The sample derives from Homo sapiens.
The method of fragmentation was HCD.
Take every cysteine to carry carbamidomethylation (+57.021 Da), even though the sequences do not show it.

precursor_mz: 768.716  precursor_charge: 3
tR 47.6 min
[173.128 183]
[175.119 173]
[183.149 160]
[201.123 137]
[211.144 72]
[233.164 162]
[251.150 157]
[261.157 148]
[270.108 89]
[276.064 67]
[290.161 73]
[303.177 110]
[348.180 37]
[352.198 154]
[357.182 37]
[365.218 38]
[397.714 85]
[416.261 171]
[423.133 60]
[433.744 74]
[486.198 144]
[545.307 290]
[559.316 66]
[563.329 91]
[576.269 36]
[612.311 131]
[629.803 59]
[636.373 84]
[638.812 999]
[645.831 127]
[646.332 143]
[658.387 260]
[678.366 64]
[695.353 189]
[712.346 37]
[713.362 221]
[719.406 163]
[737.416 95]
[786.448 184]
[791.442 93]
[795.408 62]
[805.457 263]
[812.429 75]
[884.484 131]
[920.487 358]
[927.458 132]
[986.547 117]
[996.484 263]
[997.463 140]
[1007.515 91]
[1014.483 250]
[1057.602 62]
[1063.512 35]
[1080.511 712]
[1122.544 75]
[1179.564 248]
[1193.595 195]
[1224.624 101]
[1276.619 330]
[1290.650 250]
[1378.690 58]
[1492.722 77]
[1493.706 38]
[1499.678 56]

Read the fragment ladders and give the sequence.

At charge 3+, a precursor m/z of 768.716 gives a neutral mass of 2303.126 Da.

y fragments, read from the C-terminus, starting with one water and one proton (19.018):
y1 175.119: +156.101 = R
y2 303.177: +128.058 = Q
y3 416.261: +113.084 = L/I
y4 545.307: +129.046 = E
y5 658.387: +113.080 = L/I
y6 805.457: +147.070 = F
y7 920.487: +115.030 = D
y8 1080.511: +160.024 = C(+57.02)
y9 1193.595: +113.084 = L/I
y10 1290.650: +97.055 = P
y12 1492.722: +202.072 = possibly A + M, or D + S
Subtract the last y ion from the whole peptide (MH+): 811.41 = a gap that this step does not resolve

b series from the N-terminal end, starting value H+ (1.007):
b2 251.150: +250.143 = possibly H + L/I
b3 352.198: +101.048 = T
b5 612.311: +260.113 = possibly L/I + M(+15.99), or P + Y
b6 713.362: +101.051 = T
b7 812.429: +99.067 = V
b8 927.458: +115.029 = D
b9 1014.483: +87.025 = S
b11 1224.624: +210.141 = possibly L/I + P
b13 1499.678: +275.054 = possibly C(+57.02) + D

Together the steps give <250.143>T<260.113>TVDSPLCDFLELQR, with each open stretch written as its mass. L is written for L/I.

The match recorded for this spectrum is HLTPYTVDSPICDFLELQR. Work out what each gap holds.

250.143: HL, 250.143 by calculation
260.113: PY, 260.116 by calculation
The peptide's calculated mass is 2303.126 Da.

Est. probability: 99%
Matched peaks:
1080.511,y8
920.487,y7
545.307,y4
805.457,y6
996.484,b9-H2O
658.387,y5
1014.483,b9
1290.650,y10
713.362,b6
1193.595,y9
695.353,b6-H2O
173.128,int TV-CO
175.119,y1
416.261,y3
233.164,int FL-CO
183.149,int PI-CO
251.150,b2
352.198,b3
261.157,int FL
486.198,int PICD
646.332,y10^2+i
201.123,int TV
927.458,b8
612.311,b5
645.831,y10^2
303.177,y2
1224.624,b11
397.714,b7-H2O^2
1492.722,y12
812.429,b7
211.144,int PI
276.064,int CD
423.133,int CDF
1499.678,b13
348.180,b6-H2O^2
357.182,b6^2
576.269,int PYTVD